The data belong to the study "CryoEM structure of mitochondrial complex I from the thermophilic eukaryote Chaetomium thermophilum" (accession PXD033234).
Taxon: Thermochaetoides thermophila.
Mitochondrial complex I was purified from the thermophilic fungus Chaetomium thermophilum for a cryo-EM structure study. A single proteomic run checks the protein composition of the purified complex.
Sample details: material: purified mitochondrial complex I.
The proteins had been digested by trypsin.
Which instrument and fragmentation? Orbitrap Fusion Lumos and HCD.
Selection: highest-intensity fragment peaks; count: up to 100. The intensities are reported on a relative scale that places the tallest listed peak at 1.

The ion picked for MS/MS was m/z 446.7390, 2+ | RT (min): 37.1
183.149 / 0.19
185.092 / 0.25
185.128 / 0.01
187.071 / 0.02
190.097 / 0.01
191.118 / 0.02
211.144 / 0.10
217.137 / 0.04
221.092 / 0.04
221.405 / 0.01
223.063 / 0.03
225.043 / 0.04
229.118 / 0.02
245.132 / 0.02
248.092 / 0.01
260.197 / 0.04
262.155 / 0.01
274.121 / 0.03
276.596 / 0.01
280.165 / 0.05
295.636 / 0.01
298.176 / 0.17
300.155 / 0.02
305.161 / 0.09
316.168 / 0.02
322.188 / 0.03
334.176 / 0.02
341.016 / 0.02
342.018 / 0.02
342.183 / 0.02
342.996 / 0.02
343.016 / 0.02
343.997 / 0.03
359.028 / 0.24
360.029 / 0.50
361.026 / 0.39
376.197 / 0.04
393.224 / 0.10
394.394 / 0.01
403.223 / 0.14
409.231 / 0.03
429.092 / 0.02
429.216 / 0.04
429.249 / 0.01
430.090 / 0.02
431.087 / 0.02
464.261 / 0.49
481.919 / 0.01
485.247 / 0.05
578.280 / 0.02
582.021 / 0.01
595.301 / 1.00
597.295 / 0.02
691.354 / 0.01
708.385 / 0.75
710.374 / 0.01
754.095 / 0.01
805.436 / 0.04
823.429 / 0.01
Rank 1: SPLMAAFR
Match probability: 99%
Not ruled out: none close
PTMs: none
Formula: C40H65N11O10S
Theoretical neutral mass: 891.4637 Da
Error: -0.2 ppm
Intensity explained: 66%
Backbone bonds with an ion: 6 of 7
From protein: Xaa-Pro aminopeptidase (CTHT_0040650, G0SA15)
Order taken from the database: F7-R8
What each peak is: y5+ 595.301 | y6+ 708.385 | y4+ 464.261 | b2+ 185.092 | int. PL-CO 183.149 | b3+ 298.176 | y7++ 403.223 | int. PL 211.144 | y3+ 393.224 | y2-NH3+ 305.161 | b3-H2O+ 280.165 | int. LM-CO 217.137 | y7+ 805.436 | b4+ 429.216 | y3-NH3+ 376.197 | y2+ 322.188 | int. MAA 274.121 | int. LMA 316.168 | int. PLM 342.183 | y5-NH3+ 578.280 | int. LM 245.132 | y6-NH3+ 691.354